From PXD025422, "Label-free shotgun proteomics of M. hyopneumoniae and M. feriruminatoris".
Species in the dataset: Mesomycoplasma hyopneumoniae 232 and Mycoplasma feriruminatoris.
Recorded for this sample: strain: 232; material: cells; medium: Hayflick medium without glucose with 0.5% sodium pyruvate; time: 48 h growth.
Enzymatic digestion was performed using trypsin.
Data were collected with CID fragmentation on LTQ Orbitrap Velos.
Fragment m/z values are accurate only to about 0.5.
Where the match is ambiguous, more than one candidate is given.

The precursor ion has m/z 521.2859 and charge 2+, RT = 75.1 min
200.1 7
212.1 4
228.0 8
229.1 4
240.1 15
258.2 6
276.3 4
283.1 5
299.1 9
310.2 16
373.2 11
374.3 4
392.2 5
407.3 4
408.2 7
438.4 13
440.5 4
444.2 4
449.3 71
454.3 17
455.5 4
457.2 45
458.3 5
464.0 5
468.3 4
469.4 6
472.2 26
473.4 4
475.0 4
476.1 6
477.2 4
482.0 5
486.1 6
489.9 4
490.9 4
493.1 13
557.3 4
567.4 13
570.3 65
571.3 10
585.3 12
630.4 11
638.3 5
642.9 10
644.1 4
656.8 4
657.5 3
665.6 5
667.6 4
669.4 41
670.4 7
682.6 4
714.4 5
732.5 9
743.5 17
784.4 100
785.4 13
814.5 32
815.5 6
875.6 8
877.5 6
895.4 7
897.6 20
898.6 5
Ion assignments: 240.1: b3-H2O, 258.2: b3, 310.2: y2, 373.2: b4, 374.3: b4+i, 444.2: a5, 449.3: y7^2, 454.3: b5-H2O, 455.5: b5-H2O+i, 457.2: y3, 458.3: y3+i, 472.2: b5, 473.4: b5+i, 493.1: y8^2, 557.3: a6, 567.4: b6-H2O, 570.3: y4, 571.3: y4+i, 585.3: b6, 669.4: y5, 670.4: y5+i, 714.4: b7-H2O, 732.5: b7, 784.4: y6, 785.4: y6+i, 877.5: b8-H2O, 895.4: b8, 897.6: y7, 898.6: y7+i
Interpretation: GSIDVIFYK - 99%
Molecular formula: C50H76N10O14
Calculated mass: 1040.5542 Da
Precursor error: +2.9 ppm
Protein's organism: Mesomycoplasma hyopneumoniae
Observed mass: 1040.557 Da
Residues whose order the peaks leave open: none